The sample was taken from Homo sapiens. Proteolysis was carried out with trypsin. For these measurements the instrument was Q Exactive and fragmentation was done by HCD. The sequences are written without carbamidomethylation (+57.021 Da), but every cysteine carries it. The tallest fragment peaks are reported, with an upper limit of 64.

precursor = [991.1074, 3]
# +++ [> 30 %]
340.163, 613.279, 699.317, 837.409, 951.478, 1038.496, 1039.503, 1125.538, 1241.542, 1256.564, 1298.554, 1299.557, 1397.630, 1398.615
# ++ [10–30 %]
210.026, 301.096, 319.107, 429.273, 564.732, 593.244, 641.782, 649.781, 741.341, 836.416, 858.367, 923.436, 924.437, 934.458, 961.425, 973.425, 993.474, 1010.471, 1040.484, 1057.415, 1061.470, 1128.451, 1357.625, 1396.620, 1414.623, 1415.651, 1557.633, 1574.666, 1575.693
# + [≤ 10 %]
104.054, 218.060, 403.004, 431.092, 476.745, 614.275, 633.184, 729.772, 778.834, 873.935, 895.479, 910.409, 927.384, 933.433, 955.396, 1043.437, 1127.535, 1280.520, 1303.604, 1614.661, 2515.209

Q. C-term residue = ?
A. P, that is, proline.

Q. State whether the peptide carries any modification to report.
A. No modifications to list.

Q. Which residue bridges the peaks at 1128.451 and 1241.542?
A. A difference of 113.091 is observed; it matches leucine or isoleucine (L/I), residue mass 113.084.

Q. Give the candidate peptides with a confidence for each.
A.
- GWDAHTTCQALGVCGTMSSPLQCIHSP (prob. 0.99)

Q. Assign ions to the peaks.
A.
mz,ion
340.16,y(3)
613.28,y(5)
741.34,y(6)
951.48,y(8)
1038.50,y(9)
1125.54,y(10)
1256.56,y(11)
1357.63,y(12)
1414.62,y(13)
1574.67,y(14)
1057.42,b(9)
1128.45,b(10)
564.73,b(10)++
1241.54,b(11)
1298.55,b(12)
649.78,b(12)++
1397.63,b(13)
699.32,b(13)++
1557.63,b(14)
1614.66,b(15)
858.37,b(16)++
836.42,y(7)-H2O
837.41,y(7)-NH3
934.46,y(8)-NH3
1396.62,y(13)-H2O
778.83,y(14)-H2O++
218.06,int(CG)
301.10,int(CGT-H2O)
319.11,int(CGT)
104.05,imm. M
1299.56,b(12) M+1

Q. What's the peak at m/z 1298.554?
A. The ion b(12) gives the peak at m/z 1298.554; it corresponds to the first 12 residues (GWDAHTTCQALG), charge 1+.

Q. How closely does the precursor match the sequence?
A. The deviation from the calculated m/z of 991.1033 is +4.1 ppm.

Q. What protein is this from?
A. Pulmonary surfactant-associated protein B (SFTPB, P07988), residues 353 to 379.